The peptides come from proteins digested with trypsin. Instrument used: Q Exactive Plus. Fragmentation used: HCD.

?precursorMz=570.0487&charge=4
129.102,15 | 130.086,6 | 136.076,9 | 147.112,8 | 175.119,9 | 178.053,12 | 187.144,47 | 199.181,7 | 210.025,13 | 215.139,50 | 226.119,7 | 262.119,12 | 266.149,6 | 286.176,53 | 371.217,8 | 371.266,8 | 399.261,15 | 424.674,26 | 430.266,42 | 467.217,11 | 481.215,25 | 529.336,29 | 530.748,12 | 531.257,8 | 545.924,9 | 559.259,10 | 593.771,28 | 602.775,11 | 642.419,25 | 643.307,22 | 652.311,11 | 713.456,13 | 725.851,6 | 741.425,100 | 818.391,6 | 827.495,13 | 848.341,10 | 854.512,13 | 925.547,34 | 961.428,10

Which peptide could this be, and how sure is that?
NHGHSNSGGLVGSVFNAIVPSVK (99%)

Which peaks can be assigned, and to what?
147.112 -> y1+, 430.266 -> y4+, 529.336 -> y5+, 642.419 -> y6+, 713.456 -> y7+, 827.495 -> y8+, 848.341 -> b9+, 424.674 -> b9++, 961.428 -> b10+, 481.215 -> b10++, 530.748 -> b11++, 559.259 -> b12++, 602.775 -> b13++, 652.311 -> b14++, 725.851 -> b15++, 818.391 -> b17++, 545.924 -> b17+++, 129.102 -> y1-H2O+, 130.086 -> y1-NH3+, 593.771 -> b13-H2O++, 643.307 -> b14-H2O++, 262.119 -> int(FN)
Likely interfering peptide: TLALPLENLR [z=2] - 175.119 -> y1+, 215.139 -> b2+, 286.176 -> b3+, 399.261 -> b4+, 741.425 -> y6+, 854.512 -> y7+, 925.547 -> y8+